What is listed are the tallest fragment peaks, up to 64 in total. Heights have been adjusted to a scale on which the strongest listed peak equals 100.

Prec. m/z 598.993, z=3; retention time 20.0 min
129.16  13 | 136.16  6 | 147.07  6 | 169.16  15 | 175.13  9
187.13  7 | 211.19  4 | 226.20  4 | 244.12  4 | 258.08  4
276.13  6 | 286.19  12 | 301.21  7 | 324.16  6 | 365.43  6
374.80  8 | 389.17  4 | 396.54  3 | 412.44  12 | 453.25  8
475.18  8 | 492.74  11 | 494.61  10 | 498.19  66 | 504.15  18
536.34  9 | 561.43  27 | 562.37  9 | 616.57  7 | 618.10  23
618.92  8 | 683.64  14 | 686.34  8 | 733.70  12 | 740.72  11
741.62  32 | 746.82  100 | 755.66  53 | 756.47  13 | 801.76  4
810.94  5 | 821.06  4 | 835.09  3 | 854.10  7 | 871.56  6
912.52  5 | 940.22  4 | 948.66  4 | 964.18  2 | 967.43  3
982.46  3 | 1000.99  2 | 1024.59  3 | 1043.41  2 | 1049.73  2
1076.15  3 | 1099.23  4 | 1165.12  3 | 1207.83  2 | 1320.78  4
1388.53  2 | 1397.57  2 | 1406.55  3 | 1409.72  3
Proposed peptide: RLTSLRQEHLMGSPVA
Assignment confidence: strong, 90%
PTMs: none
Elemental formula: C76H131N25O23S
Calculated monoisotopic mass: 1793.9570 Da
Bonds covered: 7 of 15
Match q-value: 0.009
Peak assignments: a1+ at 129.16, y3+ at 286.19, b9+++ at 374.80, b10+++ at 412.44, b12+++ at 475.18, b8++ at 492.74, b13-H2O+++ at 498.19, b13+++ at 504.15, b14+++ at 536.34, b9++ or y6+ at 561.43, b10++ at 618.10, b11++ at 683.64, b13-H2O++ or b13-NH3++ at 746.82, b13++ at 755.66, y15-H2O++ at 810.94

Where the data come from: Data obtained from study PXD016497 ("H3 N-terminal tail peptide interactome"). The sample under study is from Xenopus laevis. Recorded for this sample: material: egg extract; extract: biotinylated H3.3 N-terminal tail peptide pull-down, streptavidin beads. The sample was digested using trypsin. MS instrument: Orbitrap Fusion | fragmentation: HCD. Fragment m/z values are accurate only to about 0.5.